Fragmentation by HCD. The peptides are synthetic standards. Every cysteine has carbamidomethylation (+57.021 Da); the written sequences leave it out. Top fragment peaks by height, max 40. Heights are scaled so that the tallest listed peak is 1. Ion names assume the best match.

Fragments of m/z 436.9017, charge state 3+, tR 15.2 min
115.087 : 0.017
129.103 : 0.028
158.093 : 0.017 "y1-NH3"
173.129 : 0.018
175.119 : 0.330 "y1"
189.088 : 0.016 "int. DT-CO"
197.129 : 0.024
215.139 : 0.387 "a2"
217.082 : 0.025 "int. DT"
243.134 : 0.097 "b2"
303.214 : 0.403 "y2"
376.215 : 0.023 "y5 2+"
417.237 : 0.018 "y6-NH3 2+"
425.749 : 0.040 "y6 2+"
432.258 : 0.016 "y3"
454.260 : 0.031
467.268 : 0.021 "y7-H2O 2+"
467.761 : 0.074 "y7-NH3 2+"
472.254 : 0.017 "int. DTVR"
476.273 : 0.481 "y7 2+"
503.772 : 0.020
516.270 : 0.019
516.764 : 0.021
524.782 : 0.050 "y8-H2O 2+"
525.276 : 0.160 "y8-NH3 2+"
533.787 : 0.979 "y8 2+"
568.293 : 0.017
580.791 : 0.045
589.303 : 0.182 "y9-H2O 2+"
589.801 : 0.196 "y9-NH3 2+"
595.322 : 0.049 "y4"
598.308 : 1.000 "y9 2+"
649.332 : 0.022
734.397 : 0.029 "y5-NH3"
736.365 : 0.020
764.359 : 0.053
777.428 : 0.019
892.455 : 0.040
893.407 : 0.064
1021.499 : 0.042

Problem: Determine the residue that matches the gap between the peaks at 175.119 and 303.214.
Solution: Gap 128.095: lysine (K), residue mass 128.095.

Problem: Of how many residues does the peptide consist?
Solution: A total of 10 residues.

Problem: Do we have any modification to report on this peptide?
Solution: None to report.

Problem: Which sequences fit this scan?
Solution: LEDTVRYEKR
Estimated confidence: high

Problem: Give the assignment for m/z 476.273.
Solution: m/z 476.273 is due to y7 2+, that is, the last 7 residues (TVRYEKR), charge 2+.